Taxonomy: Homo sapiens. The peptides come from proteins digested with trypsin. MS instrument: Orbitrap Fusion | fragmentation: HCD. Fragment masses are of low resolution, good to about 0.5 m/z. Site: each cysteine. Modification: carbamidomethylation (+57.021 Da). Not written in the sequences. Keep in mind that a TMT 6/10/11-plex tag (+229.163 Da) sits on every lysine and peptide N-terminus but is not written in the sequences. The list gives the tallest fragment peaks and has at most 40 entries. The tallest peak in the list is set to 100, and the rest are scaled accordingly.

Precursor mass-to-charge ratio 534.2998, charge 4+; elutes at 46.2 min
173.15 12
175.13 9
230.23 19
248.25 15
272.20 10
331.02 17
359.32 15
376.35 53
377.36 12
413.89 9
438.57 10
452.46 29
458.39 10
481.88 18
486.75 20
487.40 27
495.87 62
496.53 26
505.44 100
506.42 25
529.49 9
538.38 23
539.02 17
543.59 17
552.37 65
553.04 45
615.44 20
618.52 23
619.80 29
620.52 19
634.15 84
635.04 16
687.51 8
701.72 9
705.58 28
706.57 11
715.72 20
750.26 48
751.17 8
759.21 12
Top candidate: EEEEKQVVEAEK
Confidence: 98%
Mods: only the fixed ones
Elemental formula: C84[13C]12H159N18[15N]3O32
Mass error: -3.4 ppm
Intensity explained: 39%
Bonds covered: 6 of 11
Protein: SEC23-interacting protein (SEC23IP, Q9Y6Y8)
Position in protein: 911-922
Organism: Homo sapiens
Interpreted peaks:
173.15 12 ?
175.13 9 ?
230.23 19 ?
248.25 15 ?
272.20 10 ?
331.02 17 ?
359.32 15 b1
376.35 53 y1
377.36 12 y1+i
413.89 9 ?
438.57 10 ?
452.46 29 y6^2
458.39 10 ?
481.88 18 ?
486.75 20 ?
487.40 27 y2-H2O
495.87 62 ?
496.53 26 ?
505.44 100 y2
506.42 25 y2+i
529.49 9 ?
538.38 23 ?
539.02 17 ?
543.59 17 ?
552.37 65 b5^2
553.04 45 ?
615.44 20 ?
618.52 23 ?
619.80 29 ?
620.52 19 ?
634.15 84 ?
635.04 16 ?
687.51 8 y4-H2O
701.72 9 ?
705.58 28 y4
706.57 11 y4+i
715.72 20 b8^2
750.26 48 ?
751.17 8 ?
759.21 12 ?